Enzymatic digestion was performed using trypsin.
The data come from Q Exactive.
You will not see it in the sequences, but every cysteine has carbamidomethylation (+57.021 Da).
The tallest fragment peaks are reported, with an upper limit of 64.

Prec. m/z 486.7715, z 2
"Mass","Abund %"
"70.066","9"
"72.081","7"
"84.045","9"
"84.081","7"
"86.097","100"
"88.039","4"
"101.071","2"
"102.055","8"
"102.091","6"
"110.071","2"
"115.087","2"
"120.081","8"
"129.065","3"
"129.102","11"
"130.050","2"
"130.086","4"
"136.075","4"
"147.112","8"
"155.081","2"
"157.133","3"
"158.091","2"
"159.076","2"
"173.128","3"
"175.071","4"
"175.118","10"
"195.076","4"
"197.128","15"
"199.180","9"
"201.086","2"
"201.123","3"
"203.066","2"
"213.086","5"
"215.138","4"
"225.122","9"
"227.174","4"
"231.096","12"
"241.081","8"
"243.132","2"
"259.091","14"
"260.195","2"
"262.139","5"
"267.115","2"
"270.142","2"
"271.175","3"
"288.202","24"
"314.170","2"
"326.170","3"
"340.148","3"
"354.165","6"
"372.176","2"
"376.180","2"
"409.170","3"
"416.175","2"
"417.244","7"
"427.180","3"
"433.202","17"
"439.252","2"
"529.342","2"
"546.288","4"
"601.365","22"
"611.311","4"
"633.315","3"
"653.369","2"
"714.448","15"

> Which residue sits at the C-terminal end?
Arginine, R.

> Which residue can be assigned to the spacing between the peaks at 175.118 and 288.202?
The difference is 113.084, which corresponds to leucine or isoleucine (L/I), residue mass 113.084.

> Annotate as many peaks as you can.
L/I immonium at 86.10, y2 at 288.20, y5 at 601.37, y6 at 714.45, b2 at 259.09, a2 at 231.10, y1 at 175.12, E-18 immonium at 84.05, internal EL-18 at 225.12, internal LI-28 at 199.18, b2-18 at 241.08, a1 at 102.06, y3 at 417.24, b3-18 at 354.17, internal LI at 227.17, internal EL-28 at 215.14, y2-17 at 271.18, internal IAE at 314.17, b3 at 372.18, y1-17 at 158.09, internal AE at 201.09, internal EL at 243.13

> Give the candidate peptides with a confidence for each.
EELIAEIR [probable, 95%]

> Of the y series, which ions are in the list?
y1, y2, y3, y5 and y6.